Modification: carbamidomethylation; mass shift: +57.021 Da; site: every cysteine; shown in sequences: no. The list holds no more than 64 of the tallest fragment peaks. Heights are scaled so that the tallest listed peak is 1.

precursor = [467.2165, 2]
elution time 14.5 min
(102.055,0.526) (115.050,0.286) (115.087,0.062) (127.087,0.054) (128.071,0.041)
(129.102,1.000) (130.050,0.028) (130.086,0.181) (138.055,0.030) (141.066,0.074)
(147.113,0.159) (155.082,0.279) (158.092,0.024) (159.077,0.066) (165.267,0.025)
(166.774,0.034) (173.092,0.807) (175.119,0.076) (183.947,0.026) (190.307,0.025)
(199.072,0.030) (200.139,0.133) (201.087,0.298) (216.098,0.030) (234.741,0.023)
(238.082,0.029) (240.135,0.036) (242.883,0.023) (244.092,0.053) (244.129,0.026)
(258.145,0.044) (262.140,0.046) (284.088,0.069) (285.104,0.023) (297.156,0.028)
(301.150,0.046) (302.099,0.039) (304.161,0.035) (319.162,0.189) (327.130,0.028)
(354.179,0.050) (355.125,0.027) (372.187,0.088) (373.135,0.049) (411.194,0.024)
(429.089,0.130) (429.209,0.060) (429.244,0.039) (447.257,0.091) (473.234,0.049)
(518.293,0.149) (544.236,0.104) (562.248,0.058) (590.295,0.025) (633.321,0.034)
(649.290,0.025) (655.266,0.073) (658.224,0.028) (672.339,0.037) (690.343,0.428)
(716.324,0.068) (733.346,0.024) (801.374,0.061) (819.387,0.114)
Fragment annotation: [(147.11, "y1 +K"), (262.14, "y2 +D"), (319.16, "y3 +G"), (447.26, "y4 +K"), (518.29, "y5 +A"), (633.32, "y6 +D"), (690.34, "y7 +G"), (819.39, "y8 +E"), (115.05, "b1 +[Carbamyl]-A"), (244.09, "b2 +E"), (129.10, "y1-H2O"), (130.09, "y1-NH3"), (244.13, "y2-H2O"), (301.15, "y3-H2O"), (429.24, "y4-H2O"), (801.37, "y8-H2O"), (655.27, "b7-NH3"), (216.10, "a2"), (284.09, "internal EGD-H2O"), (302.10, "internal EGD"), (372.19, "internal GDAK"), (373.14, "internal EGDA"), (102.06, "imm(E)")]
Best candidate: [Carbamyl]-AEGDAKGDK, high, 99%
Formula: C36H60N12O17; Error: -1.6 ppm; Backbone bonds with an ion: 8 of 8

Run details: The sample originates from Homo sapiens. Experimental condition: clinical group: histologically normal; time: adult; material: monocytes; extract: basic reversed-phase peptide fractionation; method: basic reversed-phase fractionation, LTQ Orbitrap Velos; fraction: 23. Cleavage enzyme: trypsin. Fragmentation was carried out by HCD.